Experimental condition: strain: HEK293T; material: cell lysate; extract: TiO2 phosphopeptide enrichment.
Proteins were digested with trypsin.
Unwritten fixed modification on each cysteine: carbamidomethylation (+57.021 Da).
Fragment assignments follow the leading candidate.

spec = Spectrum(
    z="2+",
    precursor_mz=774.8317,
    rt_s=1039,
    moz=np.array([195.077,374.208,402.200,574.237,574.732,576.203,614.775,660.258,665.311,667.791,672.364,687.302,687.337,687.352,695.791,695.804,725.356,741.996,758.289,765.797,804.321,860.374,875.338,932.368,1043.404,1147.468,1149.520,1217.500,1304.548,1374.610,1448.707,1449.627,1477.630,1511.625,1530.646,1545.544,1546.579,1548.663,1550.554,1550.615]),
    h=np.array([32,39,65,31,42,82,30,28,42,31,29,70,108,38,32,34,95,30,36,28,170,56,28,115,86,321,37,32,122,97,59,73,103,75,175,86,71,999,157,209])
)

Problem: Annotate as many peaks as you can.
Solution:
m/z 402.200: b5
m/z 574.237: y9++
m/z 576.203: y4
m/z 614.775: y10-H2O++
m/z 695.804: y12++
m/z 804.321: y6
m/z 860.374: b9
m/z 932.368: y7
m/z 1043.404: y8-NH3
m/z 1147.468: y9
m/z 1477.630: y13
m/z 1548.663: precursor

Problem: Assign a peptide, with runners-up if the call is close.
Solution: ASGSVSQQDIY(ph)GEK, 99%

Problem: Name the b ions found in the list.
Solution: b5 and b9.

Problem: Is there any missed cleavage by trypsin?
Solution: None present.